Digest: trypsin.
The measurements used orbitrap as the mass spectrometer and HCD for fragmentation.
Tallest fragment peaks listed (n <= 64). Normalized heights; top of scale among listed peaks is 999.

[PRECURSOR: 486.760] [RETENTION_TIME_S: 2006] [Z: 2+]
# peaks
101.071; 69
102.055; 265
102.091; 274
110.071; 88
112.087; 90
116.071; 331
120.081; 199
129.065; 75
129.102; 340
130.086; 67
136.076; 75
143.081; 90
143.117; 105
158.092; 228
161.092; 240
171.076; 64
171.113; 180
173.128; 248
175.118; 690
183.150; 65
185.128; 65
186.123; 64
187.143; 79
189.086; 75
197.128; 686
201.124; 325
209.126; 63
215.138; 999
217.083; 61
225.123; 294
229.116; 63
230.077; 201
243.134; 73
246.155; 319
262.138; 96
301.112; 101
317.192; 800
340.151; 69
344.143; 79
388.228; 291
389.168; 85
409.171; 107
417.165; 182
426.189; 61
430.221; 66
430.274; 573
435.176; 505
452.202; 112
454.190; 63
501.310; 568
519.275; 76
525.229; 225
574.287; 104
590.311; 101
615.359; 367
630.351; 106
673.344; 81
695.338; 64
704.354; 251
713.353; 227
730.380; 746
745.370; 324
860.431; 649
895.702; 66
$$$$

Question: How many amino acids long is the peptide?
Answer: It contains 9 residues.

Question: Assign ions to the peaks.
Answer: 175.12 (y1 +R) | 246.16 (y2 +A) | 317.19 (y3 +A) | 430.27 (y4 +L) | 501.31 (y5 +A) | 615.36 (y6 +N) | 730.38 (y7 +D) | 243.13 (b2 +EL) | 158.09 (y1-NH3) | 713.35 (y7-NH3) | 225.12 (b2-H2O) | 340.15 (b3-H2O) | 454.19 (b4-H2O) | 525.23 (b5-H2O) | 102.06 (a1) | 215.14 (a2) | 143.08 (internal-AA) | 185.13 (internal-AL) | 201.12 (internal-LD-CO) | 229.12 (internal-LD) | 230.08 (internal-DN) | 301.11 (internal-DNA) | 112.09 (R-NH3 immonium)

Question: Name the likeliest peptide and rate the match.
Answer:
1) ELDNALAAR | 99%

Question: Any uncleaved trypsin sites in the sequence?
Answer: Zero.